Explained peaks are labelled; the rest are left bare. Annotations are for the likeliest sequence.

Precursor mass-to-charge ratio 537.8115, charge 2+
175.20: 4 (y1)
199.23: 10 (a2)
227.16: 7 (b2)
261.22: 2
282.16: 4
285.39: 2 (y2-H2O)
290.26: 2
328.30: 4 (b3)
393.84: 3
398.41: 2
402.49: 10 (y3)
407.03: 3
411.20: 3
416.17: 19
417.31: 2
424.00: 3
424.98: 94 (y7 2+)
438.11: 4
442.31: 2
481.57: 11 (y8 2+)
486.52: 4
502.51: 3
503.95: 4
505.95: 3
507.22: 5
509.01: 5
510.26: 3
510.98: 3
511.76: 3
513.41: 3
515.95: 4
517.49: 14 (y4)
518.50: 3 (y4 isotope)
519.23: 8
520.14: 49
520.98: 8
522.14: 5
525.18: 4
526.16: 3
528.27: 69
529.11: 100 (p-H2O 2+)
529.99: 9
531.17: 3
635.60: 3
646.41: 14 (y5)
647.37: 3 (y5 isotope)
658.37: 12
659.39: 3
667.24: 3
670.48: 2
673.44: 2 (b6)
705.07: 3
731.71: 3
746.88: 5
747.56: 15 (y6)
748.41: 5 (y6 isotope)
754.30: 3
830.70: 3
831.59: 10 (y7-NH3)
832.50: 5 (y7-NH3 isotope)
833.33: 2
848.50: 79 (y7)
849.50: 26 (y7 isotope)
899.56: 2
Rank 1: LITTEDVKR [firm]
Modifications: none
Bond coverage: 7 of 8
Neutral mass: 1073.608 Da

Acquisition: Organisms in this study: Bathymodiolus thermophilus and Bathymodiolus azoricus. The sample: material: gill tissue. enzyme=trypsin. Fragments were measured at unit resolution, so match them within 0.5 m/z.